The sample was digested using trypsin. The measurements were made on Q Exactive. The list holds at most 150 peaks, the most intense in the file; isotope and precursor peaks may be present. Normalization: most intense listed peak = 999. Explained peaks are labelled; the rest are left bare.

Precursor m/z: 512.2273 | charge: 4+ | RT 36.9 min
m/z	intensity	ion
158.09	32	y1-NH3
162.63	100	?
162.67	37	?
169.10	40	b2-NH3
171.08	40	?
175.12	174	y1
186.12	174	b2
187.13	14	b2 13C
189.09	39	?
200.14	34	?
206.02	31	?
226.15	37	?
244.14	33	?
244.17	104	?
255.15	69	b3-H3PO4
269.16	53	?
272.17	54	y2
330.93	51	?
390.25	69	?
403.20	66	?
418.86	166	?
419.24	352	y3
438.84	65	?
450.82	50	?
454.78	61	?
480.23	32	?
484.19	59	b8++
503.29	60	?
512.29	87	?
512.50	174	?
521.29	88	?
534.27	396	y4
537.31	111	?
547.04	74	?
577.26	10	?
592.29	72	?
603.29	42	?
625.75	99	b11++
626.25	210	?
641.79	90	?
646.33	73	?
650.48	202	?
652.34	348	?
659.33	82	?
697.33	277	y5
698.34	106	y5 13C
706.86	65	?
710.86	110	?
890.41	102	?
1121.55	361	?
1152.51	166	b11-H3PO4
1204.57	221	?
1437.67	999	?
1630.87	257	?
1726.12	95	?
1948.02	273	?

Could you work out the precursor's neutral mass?
Multiplying (m/z − 1.00728) by 4 gives a neutral mass of 2044.880 Da.

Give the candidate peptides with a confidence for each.
KGS[Phospho]PQDHHPADVYDFPR
Posterior probability: 99%